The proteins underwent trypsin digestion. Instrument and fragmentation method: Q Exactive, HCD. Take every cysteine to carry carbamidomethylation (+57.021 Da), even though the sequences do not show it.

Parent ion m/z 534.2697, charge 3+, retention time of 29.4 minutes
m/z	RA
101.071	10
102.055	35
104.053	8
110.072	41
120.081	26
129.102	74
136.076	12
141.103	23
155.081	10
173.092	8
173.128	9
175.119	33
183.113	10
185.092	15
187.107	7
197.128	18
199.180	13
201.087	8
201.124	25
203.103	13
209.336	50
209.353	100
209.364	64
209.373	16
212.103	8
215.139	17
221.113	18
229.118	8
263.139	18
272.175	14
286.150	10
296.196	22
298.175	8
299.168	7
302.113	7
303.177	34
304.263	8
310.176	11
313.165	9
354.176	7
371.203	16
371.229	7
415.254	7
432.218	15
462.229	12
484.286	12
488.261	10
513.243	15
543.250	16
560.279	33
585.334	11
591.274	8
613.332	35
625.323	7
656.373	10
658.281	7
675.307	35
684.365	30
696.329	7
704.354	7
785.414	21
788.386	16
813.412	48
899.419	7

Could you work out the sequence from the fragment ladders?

The precursor m/z of 534.2697 at charge 3+ translates to a neutral mass of 1599.787 Da.

The y series goes from the C-terminus, and its starting value is water plus a proton (19.018):
y1 175.119: +156.101 = R
y2 303.177: +128.058 = Q
y3 432.218: +129.041 = E
y4 560.279: +128.061 = Q
y5 675.307: +115.028 = D
y6 788.386: +113.079 = L/I
The last y ion falls 812.41 short of MH+, which corresponds to a gap (residues unknown)

b ions read from the N-terminal end; the starting point is a proton (1.007):
b? 371.203: +370.196 = a gap (residues unknown)
b? 484.286: +113.083 = L/I
b? 613.332: +129.046 = E
b? 684.365: +71.033 = A
b? 813.412: +129.047 = E

Result: [370.196 Da]LEAELDQEQR, incomplete where a mass is shown. L = Leu or Ile.

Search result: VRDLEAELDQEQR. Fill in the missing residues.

- VRD: calculated 370.196, observed 370.196
Peptide mass: 1599.785 Da (calculated).

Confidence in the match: almost certain, 99%
Peak labels: 175.12 (y(1)+), 303.18 (y(2)+), 432.22 (y(3)+), 560.28 (y(4)+), 675.31 (y(5)+), 788.39 (y(6)+), 371.20 (b(3)+), 484.29 (b(4)+), 613.33 (b(5)+), 684.37 (b(6)+), 813.41 (b(7)+), 286.15 (y(2)-NH3+), 543.25 (y(4)-NH3+), 658.28 (y(5)-NH3+), 899.42 (y(7)-H2O+), 120.08 (b(2)-NH3++), 354.18 (b(3)-NH3+), 585.33 (a(5)+), 656.37 (a(6)+), 785.41 (a(7)+), 101.07 (imm. Q), 102.06 (imm. E)